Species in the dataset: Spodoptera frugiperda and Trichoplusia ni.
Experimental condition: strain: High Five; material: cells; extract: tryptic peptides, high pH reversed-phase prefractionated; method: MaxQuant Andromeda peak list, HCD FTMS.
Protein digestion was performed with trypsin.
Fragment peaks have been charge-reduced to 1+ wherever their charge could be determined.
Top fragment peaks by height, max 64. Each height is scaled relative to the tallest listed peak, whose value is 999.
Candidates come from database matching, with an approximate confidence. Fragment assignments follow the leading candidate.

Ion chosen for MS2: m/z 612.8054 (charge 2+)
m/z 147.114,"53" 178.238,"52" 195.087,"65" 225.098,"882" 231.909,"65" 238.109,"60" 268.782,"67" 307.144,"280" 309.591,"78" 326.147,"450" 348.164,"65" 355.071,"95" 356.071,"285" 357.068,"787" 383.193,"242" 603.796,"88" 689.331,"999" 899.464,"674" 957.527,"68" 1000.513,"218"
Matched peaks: y1 147.114 | b2 225.098 | y2 307.144 | b3 326.147 | int PGEV 383.193 | p-H2O++ 603.796 | y6 689.331 | y8 899.464 | y9 1000.513
ID: SHTPIPGEVC[Carbamidomethyl]K - firm
Modifications: carbamidomethylation on C10 | Molecular formula: C52H85N15O17S | Monoisotopic mass: 1223.5969 Da | Bonds covered: 5 of 10 | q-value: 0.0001 | From protein: Uncharacterized protein LOC113491711 (LOC113491711, A0A7E5V8L2) | Protein positions: 211-221 | Species: Trichoplusia ni | Order taken from the database: S1-H2, P4-I5, P6-V9